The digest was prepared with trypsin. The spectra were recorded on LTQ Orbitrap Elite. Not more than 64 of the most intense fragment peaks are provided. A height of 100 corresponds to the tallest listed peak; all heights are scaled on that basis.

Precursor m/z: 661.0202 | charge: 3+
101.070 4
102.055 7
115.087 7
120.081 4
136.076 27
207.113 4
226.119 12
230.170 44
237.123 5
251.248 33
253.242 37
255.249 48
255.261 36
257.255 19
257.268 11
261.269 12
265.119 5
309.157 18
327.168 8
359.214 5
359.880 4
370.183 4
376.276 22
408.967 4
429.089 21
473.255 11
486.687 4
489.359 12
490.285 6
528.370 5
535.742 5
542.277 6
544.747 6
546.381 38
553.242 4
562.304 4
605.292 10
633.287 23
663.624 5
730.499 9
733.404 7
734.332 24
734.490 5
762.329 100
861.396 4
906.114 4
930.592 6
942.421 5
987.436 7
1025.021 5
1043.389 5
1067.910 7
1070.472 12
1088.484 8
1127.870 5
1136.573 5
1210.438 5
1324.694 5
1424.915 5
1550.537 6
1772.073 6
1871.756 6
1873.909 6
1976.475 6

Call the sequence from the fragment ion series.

At charge 3+, a precursor m/z of 661.0202 gives a neutral mass of 1980.039 Da.

From a start of water plus a proton (19.018), the y ions read from the C-terminal end:
y1 376.276: +357.258 = K(+229.16)
y2 489.359: +113.083 = L/I
y3 546.381: +57.022 = G
y5 730.499: +184.118 = a mass that would fit A + L/I
The whole peptide (MH+) lies 1250.55 above the last y ion, matching an unread stretch

Series: b; read from: N-terminus; start: a proton (1.007):
b1 359.214: +358.207 = E with the terminal +229.16
b2 473.255: +114.041 = N
b3 633.287: +160.032 = C(+57.02)
b4 762.329: +129.042 = E
b6 987.436: +225.107 = a mass that would fit P + Q
b7 1088.484: +101.048 = T

From b 1088.484, y 730.499 and the neutral mass: 163.07 = Y

Sequence with mass gaps: [TMT6plex]-ENC[Carbamidomethyl]E[gap 225.107]TY[gap 184.118]GLK[TMT6plex]. I and L are not distinguished.

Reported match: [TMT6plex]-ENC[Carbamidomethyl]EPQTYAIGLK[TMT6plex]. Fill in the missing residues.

PQ accounts for the 225.107 gap (calc. 225.111).
AI accounts for the 184.118 gap (calc. 184.121).
Calculated mass 1980.039 Da; observed 1980.039 Da.

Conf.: confident, 99%
Assignments:
ion	m/z
b4	762.33
whole tag	230.17
y3	546.38
imm. Y	136.08
a4	734.33
b3	633.29
y1	376.28
internal PQT-H2O	309.16
b7-H2O	1070.47
y2	489.36
b2	473.26
a3	605.29
y5	730.50
b7	1088.48
internal PQT	327.17
b6	987.44
imm. E	102.06
b1	359.21
y3-H2O	528.37
imm. Q	101.07